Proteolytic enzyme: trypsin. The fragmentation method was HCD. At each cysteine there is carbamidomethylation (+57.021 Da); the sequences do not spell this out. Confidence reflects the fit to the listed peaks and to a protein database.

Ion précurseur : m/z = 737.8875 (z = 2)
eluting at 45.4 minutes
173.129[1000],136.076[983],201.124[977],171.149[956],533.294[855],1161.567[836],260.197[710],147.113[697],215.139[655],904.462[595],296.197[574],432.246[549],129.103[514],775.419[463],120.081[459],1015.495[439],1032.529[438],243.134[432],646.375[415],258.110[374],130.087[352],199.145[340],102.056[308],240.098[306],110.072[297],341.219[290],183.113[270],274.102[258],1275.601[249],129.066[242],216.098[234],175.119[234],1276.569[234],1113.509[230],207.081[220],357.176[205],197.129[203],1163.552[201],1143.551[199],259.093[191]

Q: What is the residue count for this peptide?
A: The peptide has 13 residues.

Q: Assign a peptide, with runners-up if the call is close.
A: LSIEQEEITGDLK
Probability: 99%

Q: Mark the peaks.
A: 102.06 imm E, 129.10 y1-H2O+, 130.09 y1-NH3+, 147.11 y1+, 173.13 a2+, 183.11 b2-H2O+, 197.13 int(IT-H2O), 201.12 b2+, 215.14 int(IT), 240.10 int(EQ-H2O), 243.13 int(IE), 258.11 int(EQ), 259.09 int(EE), 260.20 y2+, 274.10 int(TGD), 296.20 b3-H2O+, 432.25 y4+, 533.29 y5+, 646.38 y6+, 775.42 y7+, 904.46 y8+, 1015.50 y9-NH3+, 1032.53 y9+, 1143.55 y10-H2O+, 1161.57 y10+